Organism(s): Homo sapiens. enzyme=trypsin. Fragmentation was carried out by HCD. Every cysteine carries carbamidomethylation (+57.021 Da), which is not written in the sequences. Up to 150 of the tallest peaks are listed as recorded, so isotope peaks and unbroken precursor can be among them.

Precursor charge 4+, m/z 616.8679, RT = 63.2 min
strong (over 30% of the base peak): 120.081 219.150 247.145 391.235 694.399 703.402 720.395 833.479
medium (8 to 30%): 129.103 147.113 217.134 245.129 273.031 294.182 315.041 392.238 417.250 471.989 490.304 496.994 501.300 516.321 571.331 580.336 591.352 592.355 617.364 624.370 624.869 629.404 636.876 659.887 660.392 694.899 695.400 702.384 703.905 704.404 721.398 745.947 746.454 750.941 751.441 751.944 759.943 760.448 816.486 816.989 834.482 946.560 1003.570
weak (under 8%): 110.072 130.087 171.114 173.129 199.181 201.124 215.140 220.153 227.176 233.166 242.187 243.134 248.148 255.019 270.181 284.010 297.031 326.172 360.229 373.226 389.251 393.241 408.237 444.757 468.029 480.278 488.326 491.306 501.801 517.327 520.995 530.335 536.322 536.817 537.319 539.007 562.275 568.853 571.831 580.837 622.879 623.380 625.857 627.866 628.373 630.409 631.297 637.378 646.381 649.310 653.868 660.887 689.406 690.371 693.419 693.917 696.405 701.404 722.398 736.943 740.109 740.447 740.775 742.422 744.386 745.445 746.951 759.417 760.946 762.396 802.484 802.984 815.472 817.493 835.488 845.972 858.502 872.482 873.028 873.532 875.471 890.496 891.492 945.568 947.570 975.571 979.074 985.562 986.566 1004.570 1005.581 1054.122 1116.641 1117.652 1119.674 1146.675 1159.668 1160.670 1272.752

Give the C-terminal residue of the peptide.
K = lysine.

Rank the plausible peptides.
- VFLGVLKPQHQASIILETVPFK (very strong)

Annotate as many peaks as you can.
  110.072 immonium H
  120.081 immonium F
  129.103 y1-H2O
  130.087 y1-NH3
  147.113 y1
  171.114 int LG
  173.129 int SI-CO
  199.181 int II-CO
  201.124 int SI
  215.140 int LE-CO
  217.134 int PF-CO
  219.150 a2
  220.153 a2 M+1
  227.176 int II
  242.187 int LK
  243.134 int LE
  245.129 int PF
  247.145 b2
  248.148 b2 M+1
  270.181 int LGV
  294.182 y2
  360.229 b3
  373.226 y3-H2O
  391.235 y3
  392.238 y3 M+1
  393.241 y3 M+2
  408.237 y7-H2O²⁺
  417.250 b4
  488.326 a5
  490.304 y4
  491.306 y4 M+1
  516.321 b5
  517.327 b5 M+1
  562.275 int PQHQA
  591.352 y5
  592.355 y5 M+1
  624.370 b11²⁺
  624.869 b11²⁺ M+1
  629.404 b6
  630.409 b6 M+1
  649.310 int PQHQAS
  659.887 b12²⁺
  660.392 b12²⁺ M+1
  694.399 b13-H2O²⁺
  694.899 b13-H2O²⁺ M+1
  695.400 b13-H2O²⁺ M+2
  702.384 y6-H2O
  703.402 b13²⁺
  703.905 b13²⁺ M+1
  704.404 b13²⁺ M+2
  720.395 y6
  721.398 y6 M+1
  722.398 y6 M+2
  740.109 y20³⁺
  740.447 y20³⁺ M+1
  740.775 y20³⁺ M+2
  750.941 b14-H2O²⁺
  751.441 b14-H2O²⁺ M+1
  751.944 b14-H2O²⁺ M+2
  759.943 b14²⁺
  760.448 b14²⁺ M+1
  760.946 b14²⁺ M+2
  815.472 y7-H2O
  816.486 b15²⁺
  816.989 b15²⁺ M+1
  817.493 b15²⁺ M+2
  833.479 y7
  834.482 y7 M+1
  835.488 y7 M+2
  845.972 y15-NH3²⁺
  873.028 b16²⁺
  946.560 y8
  947.570 y8 M+1
  979.074 b18-H2O²⁺
  1119.674 b10
  1146.675 y10
  1159.668 b21²⁺

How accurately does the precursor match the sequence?
Theoretical m/z = 616.8636, thus error = +6.9 ppm.

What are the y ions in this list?
y1, y2, y3, y4, y5, y6, y7, y8, y10 and y20.

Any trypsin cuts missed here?
No missed cleavages.